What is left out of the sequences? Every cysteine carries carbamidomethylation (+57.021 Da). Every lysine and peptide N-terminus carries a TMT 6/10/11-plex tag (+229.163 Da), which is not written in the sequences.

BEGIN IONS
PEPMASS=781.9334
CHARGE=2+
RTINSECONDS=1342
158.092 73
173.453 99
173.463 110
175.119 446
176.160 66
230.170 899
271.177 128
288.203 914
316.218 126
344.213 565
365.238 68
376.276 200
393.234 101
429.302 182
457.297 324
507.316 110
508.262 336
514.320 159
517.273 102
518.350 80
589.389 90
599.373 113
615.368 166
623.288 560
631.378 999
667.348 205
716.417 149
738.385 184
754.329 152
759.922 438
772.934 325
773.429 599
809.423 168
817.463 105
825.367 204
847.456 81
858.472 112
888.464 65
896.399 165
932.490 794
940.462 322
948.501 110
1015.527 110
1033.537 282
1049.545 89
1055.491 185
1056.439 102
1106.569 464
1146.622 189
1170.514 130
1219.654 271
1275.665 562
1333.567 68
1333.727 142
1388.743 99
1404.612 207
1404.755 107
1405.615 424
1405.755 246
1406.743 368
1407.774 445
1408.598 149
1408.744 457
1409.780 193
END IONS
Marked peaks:
175.119: y1+ +R
288.203: y2+ +I
631.378: y5+ +TLE
847.456: y7+ +TD
948.501: y8+ +T
1049.545: y9+ +T
1106.569: y10+ +G
1219.654: y11+ +L
344.213: b1+ +N
457.297: b2+ +L
514.320: b3+ +G
615.368: b4+ +T
716.417: b5+ +T
817.463: b6+ +T
932.490: b7+ +D
1033.537: b8+ +T
1146.622: b9+ +L
1275.665: b10+ +E
1388.743: b11+ +I
158.092: y1-NH3+
271.177: y2-NH3+
1015.527: b8-H2O+
316.218: a1+
429.302: a2+
772.934: precursor-H2O++
230.170: tag ion
773.429: precursor-H2O++ isotope
Potential peptides: {"NLGTTTDTLEIR": "99%"}
PTMs: only the fixed ones; Elemental formula: C63[13C]4H116N17[15N]O24; Calculated monoisotopic mass: 1561.8514 Da; Precursor mass error: +0.5 ppm; Explained intensity: 56%; Backbone bonds with an ion: 11 of 11; Observed mass: 1561.852 Da; Order not shown by the fragments: none
Further peaks fit a co-eluting peptide: YDDMAACMK, charge 2, m/z 781.87; its peaks: y1+ 376.276, y2+ 507.316, b2+ 508.262, b3+ 623.288, y3+ 667.348, y4+ 738.385, b4+ 754.329, y5+ 809.423, b5+ 825.367, b6+ 896.399, y6+ 940.462, y7+ 1055.491, b7+ 1056.439, y8+ 1170.514

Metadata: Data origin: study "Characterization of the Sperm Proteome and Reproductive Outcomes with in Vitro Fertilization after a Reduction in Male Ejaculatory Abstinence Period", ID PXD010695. Sample from Homo sapiens. Conditions of this sample: material: sperm from semen; clinical group: normal. Proteolysis was carried out with trypsin. Spectra were recorded on Orbitrap Fusion using HCD fragmentation.